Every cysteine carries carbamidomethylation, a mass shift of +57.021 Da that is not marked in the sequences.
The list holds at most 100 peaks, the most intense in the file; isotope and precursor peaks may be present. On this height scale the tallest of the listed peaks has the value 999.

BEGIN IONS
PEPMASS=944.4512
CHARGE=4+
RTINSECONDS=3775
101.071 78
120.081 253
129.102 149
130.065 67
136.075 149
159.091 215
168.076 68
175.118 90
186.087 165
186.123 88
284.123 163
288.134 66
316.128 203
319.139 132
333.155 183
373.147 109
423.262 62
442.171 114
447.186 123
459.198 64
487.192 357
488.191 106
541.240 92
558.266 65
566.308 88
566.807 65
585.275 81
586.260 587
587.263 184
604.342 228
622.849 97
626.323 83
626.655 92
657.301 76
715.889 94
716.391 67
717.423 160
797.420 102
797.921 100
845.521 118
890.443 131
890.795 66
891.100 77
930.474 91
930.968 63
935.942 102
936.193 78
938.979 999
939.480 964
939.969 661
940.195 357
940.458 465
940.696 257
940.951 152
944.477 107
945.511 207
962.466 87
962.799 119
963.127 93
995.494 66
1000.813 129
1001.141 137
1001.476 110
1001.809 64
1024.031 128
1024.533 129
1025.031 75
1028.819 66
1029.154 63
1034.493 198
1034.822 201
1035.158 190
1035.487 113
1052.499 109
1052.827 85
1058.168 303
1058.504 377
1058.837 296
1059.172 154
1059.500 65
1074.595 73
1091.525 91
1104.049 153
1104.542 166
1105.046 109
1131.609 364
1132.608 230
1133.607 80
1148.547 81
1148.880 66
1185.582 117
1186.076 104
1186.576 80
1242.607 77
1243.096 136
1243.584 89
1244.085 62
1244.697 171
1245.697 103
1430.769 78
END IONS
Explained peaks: y1 (175.118), y5 (604.342), y6 (717.423), y7 (845.521), y7^2 (423.262), y9 (1074.595), y10 (1131.609), y10^2 (566.308), y11 (1244.697), y11^2 (622.849), y12 (1430.769), y12^2 (715.889), y13^2 (797.420), y15^2 (890.443), y16^2 (938.979), y16^3 (626.323), y18^2 (1024.031), y19^2 (1104.049), y20^2 (1185.582), y21^2 (1243.096), y26^3 (1000.813), y27^3 (1034.493), y28^3 (1058.168), b2 (186.087), b3 (333.155), y3-H2O^2 (186.123), y16-NH3^2 (930.474), b2-H2O (168.076), b3-NH3 (316.128), b4-NH3 (373.147), b5-NH3 (487.192), b6-H2O (585.275), b6-NH3 (586.260), b7-NH3 (657.301), a1 (101.071), precursor-NH3^4 (940.195), PGE internal (284.123), FGN internal (319.139), PGEY internal (447.186), imm F (120.081), imm Y (136.075), imm W (159.091), b5-NH3 isotope (488.191), y10^2 isotope (566.807), b6-NH3 isotope (587.263), y16^3 isotope (626.655), y12^2 isotope (716.391), y13^2 isotope (797.921), y16-NH3^2 isotope (930.968), y16^2 isotope (939.480), y26^3 isotope (1001.141), y26^3 2nd isotope (1001.476), y26^3 3rd isotope (1001.809), y18^2 isotope (1024.533), y18^2 2nd isotope (1025.031), y27^3 isotope (1034.822), y27^3 2nd isotope (1035.158), y27^3 3rd isotope (1035.487), y28^3 isotope (1058.504), y28^3 2nd isotope (1058.837), y28^3 3rd isotope (1059.172), y19^2 isotope (1104.542), y19^2 2nd isotope (1105.046), y10 isotope (1132.608), y10 2nd isotope (1133.607), y20^2 isotope (1186.076), y20^2 2nd isotope (1186.576), y11 isotope (1245.697)
Best candidate: QGFGNVATNTDGKN(deam)YCGLPGEYWLGNDKISQLTR [95%]
Modifications: deamidation on N14
Theoretical neutral mass: 3773.7744 Da
Precursor mass error: +0.3 ppm
Intensity explained: 75%
Protein match: Fibrinogen beta chain (FGB, P02675)
Taxon: Homo sapiens

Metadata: The sample is from Homo sapiens. Sample details: material: ejaculated spermatozoa. Digestion: trypsin. Fragmented using HCD.